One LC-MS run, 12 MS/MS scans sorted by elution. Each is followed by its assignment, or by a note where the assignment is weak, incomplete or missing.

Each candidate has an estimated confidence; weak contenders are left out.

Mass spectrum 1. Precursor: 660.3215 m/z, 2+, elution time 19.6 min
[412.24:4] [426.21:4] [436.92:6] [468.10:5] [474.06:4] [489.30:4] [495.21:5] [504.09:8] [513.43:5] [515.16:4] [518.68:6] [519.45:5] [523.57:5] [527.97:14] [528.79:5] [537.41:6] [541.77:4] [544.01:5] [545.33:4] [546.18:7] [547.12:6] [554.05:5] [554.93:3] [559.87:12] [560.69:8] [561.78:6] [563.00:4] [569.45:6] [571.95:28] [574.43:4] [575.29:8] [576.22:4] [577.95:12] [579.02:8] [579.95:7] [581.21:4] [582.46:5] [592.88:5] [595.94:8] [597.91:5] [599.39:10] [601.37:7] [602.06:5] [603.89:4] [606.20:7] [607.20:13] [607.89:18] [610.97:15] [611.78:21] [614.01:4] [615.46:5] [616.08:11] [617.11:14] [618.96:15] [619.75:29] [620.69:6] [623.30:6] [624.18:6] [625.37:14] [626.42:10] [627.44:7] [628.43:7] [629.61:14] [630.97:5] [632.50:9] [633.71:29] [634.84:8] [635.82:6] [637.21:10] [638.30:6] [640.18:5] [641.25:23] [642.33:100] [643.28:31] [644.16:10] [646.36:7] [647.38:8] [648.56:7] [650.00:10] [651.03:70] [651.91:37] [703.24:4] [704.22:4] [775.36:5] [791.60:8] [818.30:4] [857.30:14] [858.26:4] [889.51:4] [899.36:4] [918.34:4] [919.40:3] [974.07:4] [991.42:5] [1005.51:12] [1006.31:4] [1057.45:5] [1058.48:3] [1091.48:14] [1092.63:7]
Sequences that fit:
1. NLTTNEAANQSR at M+1, 65%
Peak labels: 504.09 [y4] | 575.29 [y5] | 646.36 [y6] | 775.36 [y7] | 1091.48 [y10] | 1057.45 [b10] | 412.24 [b4-H2O] | 651.03 [p-H2O(2+)] | 576.22 [y5 M+1] | 1058.48 [b10 M+1] | 1092.63 [y10 M+1]

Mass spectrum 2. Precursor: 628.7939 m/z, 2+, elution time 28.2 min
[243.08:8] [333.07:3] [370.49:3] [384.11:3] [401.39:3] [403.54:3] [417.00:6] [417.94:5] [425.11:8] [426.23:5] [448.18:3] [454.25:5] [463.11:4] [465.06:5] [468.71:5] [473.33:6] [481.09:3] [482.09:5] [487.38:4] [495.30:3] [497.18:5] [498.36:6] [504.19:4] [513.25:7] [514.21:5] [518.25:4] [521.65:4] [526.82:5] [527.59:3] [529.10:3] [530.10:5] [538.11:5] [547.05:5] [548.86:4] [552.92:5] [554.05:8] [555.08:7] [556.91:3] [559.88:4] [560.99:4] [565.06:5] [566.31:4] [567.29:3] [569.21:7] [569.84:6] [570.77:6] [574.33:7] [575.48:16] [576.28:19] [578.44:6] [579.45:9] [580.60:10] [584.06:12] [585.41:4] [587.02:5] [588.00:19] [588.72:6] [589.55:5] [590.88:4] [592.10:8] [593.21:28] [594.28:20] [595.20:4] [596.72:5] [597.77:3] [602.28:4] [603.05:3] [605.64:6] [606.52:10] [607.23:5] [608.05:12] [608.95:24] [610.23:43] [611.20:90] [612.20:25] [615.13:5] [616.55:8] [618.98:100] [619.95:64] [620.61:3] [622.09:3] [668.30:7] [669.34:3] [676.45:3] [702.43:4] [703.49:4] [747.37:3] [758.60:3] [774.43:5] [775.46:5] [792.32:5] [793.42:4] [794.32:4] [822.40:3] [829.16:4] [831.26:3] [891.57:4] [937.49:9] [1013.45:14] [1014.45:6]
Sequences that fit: no confident match

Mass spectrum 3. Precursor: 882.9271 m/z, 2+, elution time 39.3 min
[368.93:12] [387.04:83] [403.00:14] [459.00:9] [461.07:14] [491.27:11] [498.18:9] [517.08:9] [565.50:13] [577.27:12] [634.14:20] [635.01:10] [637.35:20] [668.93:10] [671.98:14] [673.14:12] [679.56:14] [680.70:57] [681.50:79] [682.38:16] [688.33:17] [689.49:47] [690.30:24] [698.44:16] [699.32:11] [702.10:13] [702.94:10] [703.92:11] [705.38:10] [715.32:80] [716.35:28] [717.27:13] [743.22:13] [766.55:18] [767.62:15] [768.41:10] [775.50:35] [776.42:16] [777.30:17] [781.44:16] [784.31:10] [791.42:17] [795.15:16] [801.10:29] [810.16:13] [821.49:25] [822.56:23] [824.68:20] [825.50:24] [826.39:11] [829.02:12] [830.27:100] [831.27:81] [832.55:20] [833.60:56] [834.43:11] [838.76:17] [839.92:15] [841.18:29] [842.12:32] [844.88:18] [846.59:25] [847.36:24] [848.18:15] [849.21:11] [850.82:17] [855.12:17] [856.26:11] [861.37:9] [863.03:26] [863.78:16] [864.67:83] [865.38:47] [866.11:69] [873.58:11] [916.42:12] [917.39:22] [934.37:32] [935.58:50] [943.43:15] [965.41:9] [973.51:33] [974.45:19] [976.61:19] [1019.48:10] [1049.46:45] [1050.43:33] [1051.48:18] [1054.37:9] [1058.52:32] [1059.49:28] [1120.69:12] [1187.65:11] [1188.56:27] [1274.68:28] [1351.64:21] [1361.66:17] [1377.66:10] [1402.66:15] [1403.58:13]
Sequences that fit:
1. ITQAYEDIDPQQSQK at M+1, 99%
Backbone bonds with an ion: 7 of 14 | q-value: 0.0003
Peak labels: 715.32 [y6] | 830.27 [y7] | 943.43 [y8] | 1058.52 [y9] | 1187.65 [y10] | 775.50 [y13(2+)] | 577.27 [b5] | 934.37 [b8] | 1049.46 [b9] | 1402.66 [b12] | 688.33 [b6-H2O] | 916.42 [b8-H2O] | 917.39 [b8-NH3] | 873.58 [p-H2O(2+)] | 716.35 [y6 M+1] | 1050.43 [b9 M+1]

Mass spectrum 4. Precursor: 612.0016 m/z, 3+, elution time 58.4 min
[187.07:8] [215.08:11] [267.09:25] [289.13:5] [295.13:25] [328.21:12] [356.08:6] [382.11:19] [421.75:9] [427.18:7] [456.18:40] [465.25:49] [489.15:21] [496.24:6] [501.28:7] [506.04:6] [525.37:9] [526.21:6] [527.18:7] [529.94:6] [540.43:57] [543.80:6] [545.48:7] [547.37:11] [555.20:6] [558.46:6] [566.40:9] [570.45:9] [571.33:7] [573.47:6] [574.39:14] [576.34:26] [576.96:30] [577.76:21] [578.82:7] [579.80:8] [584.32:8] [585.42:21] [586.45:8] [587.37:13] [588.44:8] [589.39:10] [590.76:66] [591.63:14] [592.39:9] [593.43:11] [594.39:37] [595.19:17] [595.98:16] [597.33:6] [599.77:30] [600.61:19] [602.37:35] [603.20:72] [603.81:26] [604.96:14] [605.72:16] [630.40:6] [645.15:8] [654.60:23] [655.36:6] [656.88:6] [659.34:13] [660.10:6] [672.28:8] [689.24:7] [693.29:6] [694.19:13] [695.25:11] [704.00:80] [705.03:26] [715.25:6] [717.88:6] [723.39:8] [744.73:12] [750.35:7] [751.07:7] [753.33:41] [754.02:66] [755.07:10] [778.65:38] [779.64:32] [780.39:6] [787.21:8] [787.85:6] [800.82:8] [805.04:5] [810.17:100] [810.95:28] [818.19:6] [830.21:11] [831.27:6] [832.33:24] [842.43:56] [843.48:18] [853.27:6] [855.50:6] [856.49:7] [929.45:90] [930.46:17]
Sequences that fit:
1. DVLVVVDHHDYPALLK at M+1, 99%
Backbone bonds with an ion: 5 of 15 | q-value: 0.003
Peak labels: 547.37 [y9(2+)] | 654.60 [y11(2+)] | 704.00 [y12(2+)] | 753.33 [y13(2+)] | 810.17 [y14(2+)] | 540.43 [y14(3+)] | 215.08 [b2] | 328.21 [b3] | 427.18 [b4] | 778.65 [b14-H2O(2+)] | 187.07 [a2 or y3(2+)] | 605.72 [p-H2O(3+)]

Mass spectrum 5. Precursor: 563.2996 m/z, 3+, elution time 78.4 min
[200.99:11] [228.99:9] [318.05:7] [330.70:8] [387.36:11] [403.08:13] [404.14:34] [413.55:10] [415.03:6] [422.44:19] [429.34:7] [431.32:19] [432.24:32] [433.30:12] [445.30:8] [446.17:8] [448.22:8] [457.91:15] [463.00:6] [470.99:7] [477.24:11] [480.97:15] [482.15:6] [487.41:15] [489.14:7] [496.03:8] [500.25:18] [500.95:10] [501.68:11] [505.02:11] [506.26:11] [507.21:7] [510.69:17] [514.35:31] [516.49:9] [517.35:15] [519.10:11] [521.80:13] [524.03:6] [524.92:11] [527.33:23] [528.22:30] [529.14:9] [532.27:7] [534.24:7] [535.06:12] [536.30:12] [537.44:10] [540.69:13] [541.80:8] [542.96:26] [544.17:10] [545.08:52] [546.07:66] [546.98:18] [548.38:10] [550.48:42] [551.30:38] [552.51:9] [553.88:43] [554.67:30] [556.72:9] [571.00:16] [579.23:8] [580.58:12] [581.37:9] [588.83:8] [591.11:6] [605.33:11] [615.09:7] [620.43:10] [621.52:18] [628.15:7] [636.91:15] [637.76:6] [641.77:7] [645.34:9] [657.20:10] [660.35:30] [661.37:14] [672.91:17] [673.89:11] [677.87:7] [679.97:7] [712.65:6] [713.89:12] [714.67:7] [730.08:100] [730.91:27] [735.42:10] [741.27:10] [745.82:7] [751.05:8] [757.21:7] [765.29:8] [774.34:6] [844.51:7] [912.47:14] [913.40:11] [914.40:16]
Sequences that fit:
1. DLDALEKELDVLDAK at M+1, 99%
Backbone bonds with an ion: 10 of 14 | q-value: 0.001
Peak labels: 446.17 [y4] | 545.08 [y5] | 660.35 [y6] | 330.70 [y6(2+)] | 580.58 [y10(2+)] | 636.91 [y11(2+)] | 730.08 [y13(2+)] | 228.99 [b2] | 415.03 [b4] | 528.22 [b5] | 657.20 [b6] | 914.40 [b8] | 457.91 [b8(2+)] | 514.35 [b9(2+)] | 621.52 [b11(2+)] | 677.87 [b12(2+)] | 735.42 [b13(2+)] | 527.33 [y5-H2O] | 200.99 [a2 or y2-NH3] | 387.36 [y7(2+) or y10(3+)] | 529.14 [b5 M+1] | 661.37 [y6 M+1]

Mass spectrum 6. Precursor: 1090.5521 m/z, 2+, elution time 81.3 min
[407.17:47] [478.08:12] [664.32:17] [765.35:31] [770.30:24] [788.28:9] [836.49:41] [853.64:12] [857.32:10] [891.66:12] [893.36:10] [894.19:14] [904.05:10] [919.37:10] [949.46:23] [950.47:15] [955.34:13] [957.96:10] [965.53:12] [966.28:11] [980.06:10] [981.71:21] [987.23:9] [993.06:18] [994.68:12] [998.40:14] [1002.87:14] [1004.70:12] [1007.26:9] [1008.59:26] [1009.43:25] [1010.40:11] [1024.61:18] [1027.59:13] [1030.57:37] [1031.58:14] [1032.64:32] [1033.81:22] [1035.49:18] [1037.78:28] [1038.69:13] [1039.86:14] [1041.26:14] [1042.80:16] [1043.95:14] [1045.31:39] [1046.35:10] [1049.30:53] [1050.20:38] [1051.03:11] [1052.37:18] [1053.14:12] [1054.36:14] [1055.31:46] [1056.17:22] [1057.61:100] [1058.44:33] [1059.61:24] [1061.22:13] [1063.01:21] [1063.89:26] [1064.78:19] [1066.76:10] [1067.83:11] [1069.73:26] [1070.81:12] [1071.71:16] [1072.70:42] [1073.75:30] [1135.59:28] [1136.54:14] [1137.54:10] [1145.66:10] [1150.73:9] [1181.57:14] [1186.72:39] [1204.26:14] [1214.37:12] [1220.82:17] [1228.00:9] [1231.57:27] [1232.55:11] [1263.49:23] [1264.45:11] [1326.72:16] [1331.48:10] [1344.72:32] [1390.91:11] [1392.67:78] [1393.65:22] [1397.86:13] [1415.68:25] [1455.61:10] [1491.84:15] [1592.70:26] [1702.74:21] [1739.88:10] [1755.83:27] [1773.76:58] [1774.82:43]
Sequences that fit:
1. AQQLFTVEQWLATDAAPYK, 99%
Backbone bonds with an ion: 13 of 18 | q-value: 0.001 | Specificity: one end was not made by the enzyme
Peak labels: 407.17 [y3] | 478.08 [y4] | 664.32 [y6] | 765.35 [y7] | 836.49 [y8] | 949.46 [y9] | 1135.59 [y10] | 1263.49 [y11] | 1392.67 [y12] | 1491.84 [y13] | 1592.70 [y14] | 1739.88 [y15] | 1055.31 [y18(2+)] | 788.28 [b7] | 1045.31 [b9] | 1231.57 [b10] | 1344.72 [b11] | 1415.68 [b12] | 1702.74 [b15] | 1773.76 [b16] | 770.30 [b7-H2O] | 1326.72 [b11-H2O] | 1755.83 [b16-H2O] | 950.47 [y9 M+1] | 1046.35 [b9 M+1] | 1136.54 [y10 M+1] | 1232.55 [b10 M+1] | 1264.45 [y11 M+1] | 1393.65 [y12 M+1] | 1774.82 [b16 M+1]

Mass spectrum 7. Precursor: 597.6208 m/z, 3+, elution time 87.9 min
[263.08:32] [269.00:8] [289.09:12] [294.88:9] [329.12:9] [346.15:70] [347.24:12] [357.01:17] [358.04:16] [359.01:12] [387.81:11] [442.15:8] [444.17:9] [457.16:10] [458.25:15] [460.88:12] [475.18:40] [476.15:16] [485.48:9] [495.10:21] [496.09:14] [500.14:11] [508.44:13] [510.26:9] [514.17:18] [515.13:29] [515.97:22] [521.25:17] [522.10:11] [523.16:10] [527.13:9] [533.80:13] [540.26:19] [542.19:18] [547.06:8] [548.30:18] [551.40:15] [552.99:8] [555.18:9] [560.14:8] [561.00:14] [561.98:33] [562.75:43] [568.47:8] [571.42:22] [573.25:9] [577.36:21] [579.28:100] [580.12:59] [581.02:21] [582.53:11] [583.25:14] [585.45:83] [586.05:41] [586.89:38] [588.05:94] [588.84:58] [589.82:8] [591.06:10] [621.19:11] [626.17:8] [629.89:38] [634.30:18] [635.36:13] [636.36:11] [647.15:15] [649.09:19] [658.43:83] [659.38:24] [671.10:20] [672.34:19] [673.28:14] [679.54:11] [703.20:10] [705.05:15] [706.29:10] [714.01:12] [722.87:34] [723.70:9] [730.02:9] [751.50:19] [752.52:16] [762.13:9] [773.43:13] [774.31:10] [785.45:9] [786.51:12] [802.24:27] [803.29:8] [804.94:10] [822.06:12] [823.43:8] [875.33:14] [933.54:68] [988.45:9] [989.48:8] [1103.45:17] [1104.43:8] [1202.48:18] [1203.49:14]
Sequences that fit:
1. EDSTVDDLIDVIEGNR at M+1, 99%
Backbone bonds with an ion: 13 of 15 | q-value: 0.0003
Peak labels: 289.09 [y2] | 346.15 [y3] | 475.18 [y4] | 588.05 [y5] | 802.24 [y7] | 629.89 [y11(2+)] | 679.54 [y12(2+)] | 730.02 [y13(2+)] | 773.43 [y14(2+)] | 647.15 [b6] | 762.13 [b7] | 875.33 [b8] | 988.45 [b9] | 1103.45 [b10] | 1202.48 [b11] | 658.43 [b12(2+)] | 722.87 [b13(2+)] | 751.50 [b14(2+)] | 457.16 [y4-H2O] | 514.17 [b5-H2O] | 476.15 [y4 M+1] | 803.29 [y7 M+1] | 1104.43 [b10 M+1] | 1203.49 [b11 M+1]

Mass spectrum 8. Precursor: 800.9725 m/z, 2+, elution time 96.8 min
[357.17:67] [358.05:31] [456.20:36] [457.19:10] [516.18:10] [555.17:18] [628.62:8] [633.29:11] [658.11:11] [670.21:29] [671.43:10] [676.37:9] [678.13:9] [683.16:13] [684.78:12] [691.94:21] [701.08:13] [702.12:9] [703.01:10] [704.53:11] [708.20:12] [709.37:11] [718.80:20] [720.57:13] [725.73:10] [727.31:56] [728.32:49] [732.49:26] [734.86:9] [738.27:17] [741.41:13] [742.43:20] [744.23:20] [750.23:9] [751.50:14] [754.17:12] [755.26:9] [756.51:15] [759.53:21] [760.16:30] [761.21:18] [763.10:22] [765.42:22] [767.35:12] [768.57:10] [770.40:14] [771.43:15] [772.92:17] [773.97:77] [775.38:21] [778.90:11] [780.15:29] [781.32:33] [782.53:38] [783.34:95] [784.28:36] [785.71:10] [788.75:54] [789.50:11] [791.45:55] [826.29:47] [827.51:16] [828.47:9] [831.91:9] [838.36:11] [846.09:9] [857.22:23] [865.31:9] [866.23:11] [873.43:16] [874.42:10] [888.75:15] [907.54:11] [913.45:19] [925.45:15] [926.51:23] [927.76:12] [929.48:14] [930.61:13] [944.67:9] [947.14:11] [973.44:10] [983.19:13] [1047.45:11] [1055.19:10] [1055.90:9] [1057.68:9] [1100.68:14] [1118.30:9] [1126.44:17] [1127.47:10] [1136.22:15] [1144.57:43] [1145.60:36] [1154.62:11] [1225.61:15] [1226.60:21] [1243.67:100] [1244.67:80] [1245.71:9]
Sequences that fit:
1. VSIFDLVVGDVVPLK at M+1, 99%
Backbone bonds with an ion: 7 of 14 | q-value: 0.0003
Peak labels: 357.17 [y3] | 456.20 [y4] | 555.17 [y5] | 670.21 [y6] | 727.31 [y7] | 826.29 [y8] | 925.45 [y9] | 873.43 [b8] | 1144.57 [b11] | 1243.67 [b12] | 1126.44 [b11-H2O] | 1225.61 [b12-H2O] | 791.45 [p-H2O(2+)] | 457.19 [y4 M+1] | 874.42 [b8 M+1] | 1127.47 [b11-H2O M+1] | 1145.60 [b11 M+1] | 1244.67 [b12 M+1]

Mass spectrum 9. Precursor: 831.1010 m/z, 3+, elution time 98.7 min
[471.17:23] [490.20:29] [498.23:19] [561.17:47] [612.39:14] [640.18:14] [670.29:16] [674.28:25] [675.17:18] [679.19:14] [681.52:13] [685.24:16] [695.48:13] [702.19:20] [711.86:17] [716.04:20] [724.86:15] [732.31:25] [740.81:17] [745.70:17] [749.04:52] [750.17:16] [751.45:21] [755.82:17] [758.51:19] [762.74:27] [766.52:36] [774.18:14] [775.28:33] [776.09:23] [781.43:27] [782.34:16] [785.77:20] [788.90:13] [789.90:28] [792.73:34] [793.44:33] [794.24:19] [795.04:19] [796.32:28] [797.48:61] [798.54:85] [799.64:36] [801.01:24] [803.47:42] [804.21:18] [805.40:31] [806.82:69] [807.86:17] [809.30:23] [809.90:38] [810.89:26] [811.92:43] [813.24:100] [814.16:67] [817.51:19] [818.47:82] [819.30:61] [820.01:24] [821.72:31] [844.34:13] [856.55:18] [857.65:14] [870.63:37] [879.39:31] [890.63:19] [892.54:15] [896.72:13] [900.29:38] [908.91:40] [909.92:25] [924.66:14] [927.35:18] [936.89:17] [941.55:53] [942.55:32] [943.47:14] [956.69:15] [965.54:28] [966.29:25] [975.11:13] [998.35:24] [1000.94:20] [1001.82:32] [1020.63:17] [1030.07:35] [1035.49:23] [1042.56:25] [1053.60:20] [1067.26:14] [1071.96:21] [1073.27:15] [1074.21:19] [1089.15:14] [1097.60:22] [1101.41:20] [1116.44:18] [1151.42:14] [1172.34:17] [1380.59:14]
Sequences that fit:
1. DFFLDLQNGTLDLGPGIIASAANK at M+1, 90%
Backbone bonds with an ion: 9 of 23 | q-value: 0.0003
Peak labels: 490.20 [y5] | 561.17 [y6] | 674.28 [y7] | 844.34 [y9] | 941.55 [y10] | 670.29 [y14(2+)] | 806.82 [y17(2+)] | 870.63 [y18(2+)] | 927.35 [y19(2+)] | 751.45 [b6] | 879.39 [b7] | 1151.42 [b10] | 775.28 [b14(2+)] | 908.91 [b17(2+)] | 1000.94 [b19(2+)] | 766.52 [b14-H2O(2+)] | 965.54 [b18(2+) or a8] | 942.55 [y10 M+1]

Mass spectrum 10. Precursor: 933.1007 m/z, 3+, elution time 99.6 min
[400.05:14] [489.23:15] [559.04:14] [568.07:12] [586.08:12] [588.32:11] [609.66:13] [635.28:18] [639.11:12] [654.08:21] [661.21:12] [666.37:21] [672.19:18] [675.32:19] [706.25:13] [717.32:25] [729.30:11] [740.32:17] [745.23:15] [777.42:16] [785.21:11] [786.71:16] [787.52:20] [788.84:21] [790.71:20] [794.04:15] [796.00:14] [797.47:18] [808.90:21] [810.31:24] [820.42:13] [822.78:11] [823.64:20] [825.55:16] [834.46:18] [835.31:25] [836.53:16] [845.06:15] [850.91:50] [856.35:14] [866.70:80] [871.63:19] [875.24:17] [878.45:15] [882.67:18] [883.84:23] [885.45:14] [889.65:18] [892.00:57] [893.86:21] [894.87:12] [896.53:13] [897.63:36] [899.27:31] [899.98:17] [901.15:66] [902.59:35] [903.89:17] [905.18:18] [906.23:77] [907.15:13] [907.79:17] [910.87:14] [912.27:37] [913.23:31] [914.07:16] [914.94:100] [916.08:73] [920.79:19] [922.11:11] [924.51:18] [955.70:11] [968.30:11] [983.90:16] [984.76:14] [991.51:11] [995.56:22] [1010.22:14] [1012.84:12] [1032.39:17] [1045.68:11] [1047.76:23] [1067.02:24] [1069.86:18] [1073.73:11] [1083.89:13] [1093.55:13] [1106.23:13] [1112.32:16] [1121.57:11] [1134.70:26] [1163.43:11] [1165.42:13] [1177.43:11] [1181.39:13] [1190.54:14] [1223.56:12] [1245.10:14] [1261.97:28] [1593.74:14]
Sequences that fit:
1. LVFESPEDAEEYLAAAAC[Carbamidomethyl]LMGEAGPR at M+1, 50%
Peak labels: 400.05 [y4] | 717.32 [y7] | 905.18 [y17(2+)] | 489.23 [b4] | 1593.74 [b14] | 797.47 [b14(2+)] | 903.89 [b17(2+)] | 983.90 [b18(2+)] | 1106.23 [b20(2+)] | 1134.70 [b21(2+)] | 899.27 [b8-H2O]

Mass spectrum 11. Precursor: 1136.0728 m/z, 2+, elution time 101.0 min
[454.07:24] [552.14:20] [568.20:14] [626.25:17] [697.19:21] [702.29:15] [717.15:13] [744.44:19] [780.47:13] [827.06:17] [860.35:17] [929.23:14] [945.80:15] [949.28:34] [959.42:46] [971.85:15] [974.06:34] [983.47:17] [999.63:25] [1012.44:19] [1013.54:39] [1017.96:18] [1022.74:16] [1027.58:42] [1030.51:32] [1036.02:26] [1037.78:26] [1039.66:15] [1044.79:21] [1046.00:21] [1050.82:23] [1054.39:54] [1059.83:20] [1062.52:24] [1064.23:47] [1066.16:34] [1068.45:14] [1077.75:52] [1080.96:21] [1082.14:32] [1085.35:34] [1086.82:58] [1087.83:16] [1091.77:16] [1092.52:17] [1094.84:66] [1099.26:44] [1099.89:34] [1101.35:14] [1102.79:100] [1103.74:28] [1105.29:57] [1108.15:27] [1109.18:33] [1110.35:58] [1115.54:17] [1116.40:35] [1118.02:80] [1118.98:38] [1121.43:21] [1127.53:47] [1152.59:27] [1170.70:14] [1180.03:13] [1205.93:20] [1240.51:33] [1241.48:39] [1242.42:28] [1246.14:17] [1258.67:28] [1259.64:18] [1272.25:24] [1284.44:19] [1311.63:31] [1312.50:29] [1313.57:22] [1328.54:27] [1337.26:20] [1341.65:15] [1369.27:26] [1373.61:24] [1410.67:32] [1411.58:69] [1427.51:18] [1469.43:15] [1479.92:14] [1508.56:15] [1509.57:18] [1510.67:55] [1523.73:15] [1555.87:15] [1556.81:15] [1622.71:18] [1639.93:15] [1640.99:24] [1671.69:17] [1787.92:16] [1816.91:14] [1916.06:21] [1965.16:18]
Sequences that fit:
1. VGITNYLVVALDDSIENFC[Carbamidomethyl]K at M+1, 99%
Backbone bonds with an ion: 11 of 19 | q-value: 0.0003
Peak labels: 454.07 [y3] | 568.20 [y4] | 697.19 [y5] | 1012.44 [y8] | 1127.53 [y9] | 1240.51 [y10] | 1311.63 [y11] | 1410.67 [y12] | 1509.57 [y13] | 1622.71 [y14] | 860.35 [b8] | 959.42 [b9] | 1030.51 [b10] | 1258.67 [b12] | 1373.61 [b13] | 1816.91 [b17] | 744.44 [b7-NH3] | 1555.87 [b15-H2O] | 1259.64 [b12 M+1] | 1312.50 [y11 M+1]

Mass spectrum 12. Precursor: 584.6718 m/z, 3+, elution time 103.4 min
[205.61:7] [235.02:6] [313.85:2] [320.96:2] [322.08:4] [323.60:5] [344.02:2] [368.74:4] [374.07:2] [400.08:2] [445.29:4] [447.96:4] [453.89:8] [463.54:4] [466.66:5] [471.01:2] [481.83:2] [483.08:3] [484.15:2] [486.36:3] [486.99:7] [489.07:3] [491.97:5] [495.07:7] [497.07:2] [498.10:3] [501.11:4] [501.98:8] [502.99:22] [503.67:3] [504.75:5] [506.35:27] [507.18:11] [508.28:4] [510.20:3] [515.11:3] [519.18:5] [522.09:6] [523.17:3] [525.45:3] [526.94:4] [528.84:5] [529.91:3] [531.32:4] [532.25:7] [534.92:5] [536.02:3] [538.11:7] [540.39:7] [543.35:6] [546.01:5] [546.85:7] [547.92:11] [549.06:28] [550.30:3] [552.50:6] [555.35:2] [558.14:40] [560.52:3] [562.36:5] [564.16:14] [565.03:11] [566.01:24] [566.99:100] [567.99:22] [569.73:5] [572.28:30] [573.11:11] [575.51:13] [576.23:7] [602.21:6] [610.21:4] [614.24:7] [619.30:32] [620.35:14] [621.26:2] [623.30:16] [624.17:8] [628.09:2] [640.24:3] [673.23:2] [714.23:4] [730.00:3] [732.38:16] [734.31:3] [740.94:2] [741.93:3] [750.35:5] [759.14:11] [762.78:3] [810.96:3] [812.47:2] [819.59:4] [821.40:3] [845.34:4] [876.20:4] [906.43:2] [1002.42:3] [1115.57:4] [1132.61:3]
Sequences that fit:
1. SFSPLSLLSSILPVYK at M+1, 99%
Backbone bonds with an ion: 5 of 15 | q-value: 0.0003
Peak labels: 506.35 [y4] | 906.43 [y8] | 759.14 [y14(2+)] | 235.02 [b2] | 322.08 [b3] | 532.25 [b5] | 623.30 [b12(2+)] | 558.14 [b11-H2O(2+) or y10-H2O(2+)] | 566.99 [y10(2+) or b11(2+)] | 619.30 [b6 or y5] | 732.38 [b7 or y6] | 507.18 [y4 M+1]

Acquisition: Only two runs are present: one labelled as a control and one labelled 'PDSSalt', probably a salt treatment or a different sample type. Enzymatic digestion was performed using trypsin. Fragmentation technique: CID. The fragment scans are low resolution (about ±0.5 m/z).